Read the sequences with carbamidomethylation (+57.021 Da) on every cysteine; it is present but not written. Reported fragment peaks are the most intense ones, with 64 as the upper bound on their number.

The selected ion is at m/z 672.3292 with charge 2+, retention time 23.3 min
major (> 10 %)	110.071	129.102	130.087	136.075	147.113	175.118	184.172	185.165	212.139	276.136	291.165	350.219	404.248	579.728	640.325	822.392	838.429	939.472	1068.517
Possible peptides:
  M[+15.9949]KETAEAYLGSK	near certain, 99%
Elemental formula: C57H94N14O21S | Calculated monoisotopic mass: 1342.6439 Da | Error: -0.0 ppm | Bond coverage: 6 of 11 | Protein's organism: Nasonia vitripennis
Peak labels:
y1-H2O	129.10
y1-NH3	130.09
immonium Y	136.08
y1	147.11
b2-CH4SO	212.14
b2	276.14
y3	291.17
y4	404.25
precursor-CH4SO++	640.33
y8	838.43
y9	939.47
y10	1068.52

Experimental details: The sample originates from Nasonia vitripennis. Proteolysis was carried out with trypsin. The instrument in this experiment was Q Exactive HF.